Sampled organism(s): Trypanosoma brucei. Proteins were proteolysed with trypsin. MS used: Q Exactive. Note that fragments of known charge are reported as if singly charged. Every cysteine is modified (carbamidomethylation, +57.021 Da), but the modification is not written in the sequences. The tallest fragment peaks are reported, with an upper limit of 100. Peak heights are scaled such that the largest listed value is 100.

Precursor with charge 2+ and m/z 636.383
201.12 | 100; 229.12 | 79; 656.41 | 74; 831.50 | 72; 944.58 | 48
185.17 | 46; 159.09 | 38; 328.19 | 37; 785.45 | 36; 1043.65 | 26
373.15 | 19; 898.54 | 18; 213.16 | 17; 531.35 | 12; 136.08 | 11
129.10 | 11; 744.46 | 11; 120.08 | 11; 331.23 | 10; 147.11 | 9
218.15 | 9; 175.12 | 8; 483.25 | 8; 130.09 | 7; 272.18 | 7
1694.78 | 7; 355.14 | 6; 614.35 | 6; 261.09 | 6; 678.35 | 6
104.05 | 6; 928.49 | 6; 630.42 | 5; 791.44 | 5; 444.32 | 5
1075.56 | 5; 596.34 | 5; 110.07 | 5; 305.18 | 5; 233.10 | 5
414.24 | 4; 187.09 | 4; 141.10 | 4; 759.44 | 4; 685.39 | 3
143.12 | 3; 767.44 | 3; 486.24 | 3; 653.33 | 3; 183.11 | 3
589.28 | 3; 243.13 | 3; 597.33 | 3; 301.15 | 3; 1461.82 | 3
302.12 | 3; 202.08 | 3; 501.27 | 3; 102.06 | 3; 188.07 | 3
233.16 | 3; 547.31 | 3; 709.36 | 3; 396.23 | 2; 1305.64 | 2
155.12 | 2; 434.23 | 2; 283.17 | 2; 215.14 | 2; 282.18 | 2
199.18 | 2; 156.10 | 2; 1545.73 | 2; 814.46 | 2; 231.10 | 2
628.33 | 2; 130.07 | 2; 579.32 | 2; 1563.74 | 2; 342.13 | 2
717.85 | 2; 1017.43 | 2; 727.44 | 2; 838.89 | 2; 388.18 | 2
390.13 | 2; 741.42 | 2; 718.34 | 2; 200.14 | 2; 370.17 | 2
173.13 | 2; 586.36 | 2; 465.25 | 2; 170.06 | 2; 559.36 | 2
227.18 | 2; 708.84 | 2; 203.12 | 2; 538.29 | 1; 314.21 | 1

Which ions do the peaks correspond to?
ion	m/z
y1	147.11
y2	218.15
y3	331.23
y4	444.32
y5	531.35
y6	630.42
y7	744.46
y8	831.50
y9	944.58
y10	1043.65
b2	229.12
b3	328.19
b7	741.42
y1-18	129.10
y1-17	130.09
y2-18	200.14
y3-17	314.21
y7-17	727.44
y8-17	814.46
a2	201.12
internal-IV-28	185.17
internal-LL-28	199.18
internal-SN	202.08
internal-IV	213.16
internal-LL	227.18
internal-SNV	301.15
internal-SNVS	388.18
internal-VISN	414.24

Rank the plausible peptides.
{"DIVISNVSLLAK": "99%"}

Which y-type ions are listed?
y1, y2, y3, y4, y5, y6, y7, y8, y9 and y10.

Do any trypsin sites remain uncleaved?
No.

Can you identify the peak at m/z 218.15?
At m/z 218.15 the ion is y2, which denotes the last 2 residues (AK), charge 1+.